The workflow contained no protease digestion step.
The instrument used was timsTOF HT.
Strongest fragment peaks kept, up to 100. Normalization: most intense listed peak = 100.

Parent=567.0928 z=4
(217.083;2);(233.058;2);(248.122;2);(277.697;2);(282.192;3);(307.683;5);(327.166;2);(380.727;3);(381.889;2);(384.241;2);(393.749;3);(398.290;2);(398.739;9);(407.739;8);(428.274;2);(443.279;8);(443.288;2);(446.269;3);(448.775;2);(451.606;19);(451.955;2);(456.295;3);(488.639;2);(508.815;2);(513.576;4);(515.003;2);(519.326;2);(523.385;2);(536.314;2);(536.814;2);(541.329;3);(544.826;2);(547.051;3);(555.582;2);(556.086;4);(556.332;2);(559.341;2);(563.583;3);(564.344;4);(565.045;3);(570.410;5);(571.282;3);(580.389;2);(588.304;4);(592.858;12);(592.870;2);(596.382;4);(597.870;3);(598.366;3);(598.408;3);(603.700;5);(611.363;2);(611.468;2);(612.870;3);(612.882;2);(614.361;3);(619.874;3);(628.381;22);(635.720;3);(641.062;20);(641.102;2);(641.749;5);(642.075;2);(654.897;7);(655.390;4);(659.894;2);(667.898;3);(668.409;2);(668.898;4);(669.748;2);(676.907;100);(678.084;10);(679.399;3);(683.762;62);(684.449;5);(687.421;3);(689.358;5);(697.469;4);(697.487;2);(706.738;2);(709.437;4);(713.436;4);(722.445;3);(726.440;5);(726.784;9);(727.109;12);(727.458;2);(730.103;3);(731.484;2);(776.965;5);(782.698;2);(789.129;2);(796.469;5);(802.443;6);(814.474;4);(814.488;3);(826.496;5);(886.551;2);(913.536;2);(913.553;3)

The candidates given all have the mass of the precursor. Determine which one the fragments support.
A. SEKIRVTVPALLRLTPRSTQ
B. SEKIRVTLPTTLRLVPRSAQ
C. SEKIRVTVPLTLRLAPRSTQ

Candidate A: SEKIRVTVPALLRLTPRSTQ. How many b and y ions does each candidate match? 25 for A, 12 for B and 19 for C.

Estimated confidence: almost certain, 99%
Annotated peaks: 217.083 is b2, 248.122 is y2, 307.683 is b5++, 327.166 is b3-H2O, 398.290 is int(KIR), 398.739 is b7-H2O++, 407.739 is b7++, 451.606 is y12+++, 456.295 is int(RVTV), 488.639 is b13+++, 536.314 is y9++, 536.814 is y9++ 13C, 541.329 is b10++, 571.282 is y5-NH3, 588.304 is y5, 592.858 is y10++, 597.870 is b11++, 598.366 is b11++ 13C, 614.361 is b5, 619.874 is y11-NH3++, 628.381 is y11++, 641.062 is y17+++, 667.898 is y12-H2O++, 676.907 is y12++, 683.762 is y18+++, 689.358 is y6, 713.436 is b6, 726.440 is y13++, 726.784 is y19+++, 776.965 is y14++, 796.469 is b7-H2O, 802.443 is y7, 814.474 is b7, 826.496 is y15++, 913.553 is b8